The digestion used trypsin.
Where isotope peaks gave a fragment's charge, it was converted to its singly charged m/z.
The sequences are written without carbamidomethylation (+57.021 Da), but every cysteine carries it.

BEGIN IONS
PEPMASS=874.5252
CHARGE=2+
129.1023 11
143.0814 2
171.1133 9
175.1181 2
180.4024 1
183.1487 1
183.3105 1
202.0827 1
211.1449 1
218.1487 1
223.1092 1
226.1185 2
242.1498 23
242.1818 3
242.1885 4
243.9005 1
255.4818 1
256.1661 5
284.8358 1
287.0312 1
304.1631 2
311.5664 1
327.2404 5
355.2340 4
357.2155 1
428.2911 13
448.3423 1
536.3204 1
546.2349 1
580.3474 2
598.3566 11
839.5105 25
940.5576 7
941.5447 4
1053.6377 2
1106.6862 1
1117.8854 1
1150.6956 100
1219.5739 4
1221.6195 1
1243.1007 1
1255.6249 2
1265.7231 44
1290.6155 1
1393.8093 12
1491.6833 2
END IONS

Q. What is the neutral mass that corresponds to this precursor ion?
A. Taking the proton mass 1.00728 off the m/z and then multiplying by 2 gives 1747.036 Da.

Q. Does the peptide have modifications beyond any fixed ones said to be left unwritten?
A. Modifications to report: none.

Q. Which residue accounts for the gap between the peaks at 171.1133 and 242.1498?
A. The gap is 71.0365, which matches alanine (A), residue mass 71.0371.

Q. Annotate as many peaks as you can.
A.
- 175.1181: y1 +R
- 839.5105: y8
- 940.5576: y9 +T
- 1053.6377: y10 +L
- 1150.6956: y11 +P
- 1265.7231: y12 +D
- 1393.8093: y13 +K
- 171.1133: b2 +VA
- 242.1498: b3 +A
- 355.2340: b4 +L
- 598.3566: b6 +KD
- 580.3474: b6-H2O
- 327.2404: a4
- 143.0814: internal AA
- 183.1487: internal PL-CO
- 211.1449: internal PL
- 242.1885: internal LK
- 256.1661: internal AAL
- 357.2155: internal LKD

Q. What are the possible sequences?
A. VAALKDPLTPAAAILQR, probability 99%